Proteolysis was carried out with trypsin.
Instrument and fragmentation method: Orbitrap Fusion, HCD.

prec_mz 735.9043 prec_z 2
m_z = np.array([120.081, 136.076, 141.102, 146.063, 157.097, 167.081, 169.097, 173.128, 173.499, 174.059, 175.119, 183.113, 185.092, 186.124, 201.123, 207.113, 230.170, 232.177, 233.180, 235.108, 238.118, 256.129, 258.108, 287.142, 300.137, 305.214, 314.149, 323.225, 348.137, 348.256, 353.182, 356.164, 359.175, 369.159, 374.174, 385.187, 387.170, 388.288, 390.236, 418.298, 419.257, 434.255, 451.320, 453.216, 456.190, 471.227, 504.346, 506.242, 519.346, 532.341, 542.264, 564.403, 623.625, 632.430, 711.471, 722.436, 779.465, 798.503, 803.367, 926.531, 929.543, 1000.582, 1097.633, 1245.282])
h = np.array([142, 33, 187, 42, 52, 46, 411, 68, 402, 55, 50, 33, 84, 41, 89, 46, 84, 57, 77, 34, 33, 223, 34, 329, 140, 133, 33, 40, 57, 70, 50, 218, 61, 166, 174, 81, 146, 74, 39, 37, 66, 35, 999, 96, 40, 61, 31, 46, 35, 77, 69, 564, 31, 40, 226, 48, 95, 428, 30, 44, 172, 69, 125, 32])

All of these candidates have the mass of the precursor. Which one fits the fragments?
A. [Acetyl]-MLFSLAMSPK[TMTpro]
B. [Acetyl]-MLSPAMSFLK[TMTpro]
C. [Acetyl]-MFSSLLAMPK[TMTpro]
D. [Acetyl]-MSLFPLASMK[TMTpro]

Answer: B, [Acetyl]-MLSPAMSFLK[TMTpro]. Totals of matched b and y ions: 3 for A, 12 for B, 2 for C and 4 for D.

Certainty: 0.99
Peak assignments:
451.320  y1 +K[TMTpro]
564.403  y2 +L
711.471  y3 +F
798.503  y4 +S
929.543  y5 +M
1000.582  y6 +A
1097.633  y7 +P
174.059  b1 +[Acetyl]-M
287.142  b2 +L
374.174  b3 +S
471.227  b4 +P
542.264  b5 +A
356.164  b3-H2O
453.216  b4-H2O
146.063  a1
141.102  int(PA-CO)
157.097  int(SP-CO)
167.081  int(SP-H2O)
169.097  int(PA)
173.128  int(LS-CO)
183.113  int(LS-H2O)
185.092  int(SP)
201.123  int(LS)
207.113  int(SF-CO)
235.108  int(SF)
238.118  int(SPA-H2O)
256.129  int(SPA)
300.137  int(PAM)
387.170  int(SPAM)
120.081  imm F
305.214  tag ion